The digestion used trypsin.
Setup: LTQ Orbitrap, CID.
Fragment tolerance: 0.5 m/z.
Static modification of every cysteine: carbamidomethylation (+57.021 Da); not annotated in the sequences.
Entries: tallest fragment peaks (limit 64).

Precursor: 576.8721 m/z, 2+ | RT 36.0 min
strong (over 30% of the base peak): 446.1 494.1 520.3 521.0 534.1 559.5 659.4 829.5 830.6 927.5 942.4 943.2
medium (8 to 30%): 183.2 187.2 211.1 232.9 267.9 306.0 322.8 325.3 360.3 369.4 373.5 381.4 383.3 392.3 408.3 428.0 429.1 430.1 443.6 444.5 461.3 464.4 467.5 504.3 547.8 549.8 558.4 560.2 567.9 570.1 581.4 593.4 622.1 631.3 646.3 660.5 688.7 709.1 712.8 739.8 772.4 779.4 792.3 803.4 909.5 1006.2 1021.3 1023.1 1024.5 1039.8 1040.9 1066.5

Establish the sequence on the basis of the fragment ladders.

At charge 2+, a precursor m/z of 576.8721 gives a neutral mass of 1151.730 Da.

The y ladder begins at 19.018 (water plus a proton) and is read from the C-terminus:
y? 360.3: +341.3 = residues left unassigned
y? 461.3: +101.0 = T
y? 560.2: +98.9 = V
y? 659.4: +99.2 = V
y? 772.4: +113.0 = L/I
y? 829.5: +57.1 = G
y? 942.4: +112.9 = L/I
y? 1039.8: +97.4 = P
Step from the last y ion to MH+: 112.9 = L/I

b series, reading in from the N-terminus, initial value a proton (1.007):
b2 211.1: +210.1 = a gap consistent with L/I + P
b? 494.1: +283.0 = a gap consistent with P + W
b? 593.4: +99.3 = V

Combined: LPLGLVVT[341.3 Da]. These steps give only the mass of each gap. L = Leu or Ile.

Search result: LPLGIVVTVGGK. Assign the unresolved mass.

VGGK accounts for the 341.3 gap (calc. 341.206).
Peptide mass: 1151.728 Da (calculated).

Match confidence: almost certain, 99%
Peak labels: 183.2 a2, 211.1 b2, 306.0 b3-18, 360.3 y4, 461.3 y5, 494.1 b5, 520.3 y11^2+, 560.2 y6, 567.9 precursor-18^2+, 593.4 b6, 659.4 y7, 660.5 y7 iso1, 772.4 y8, 829.5 y9, 830.6 y9 iso1, 942.4 y10, 1039.8 y11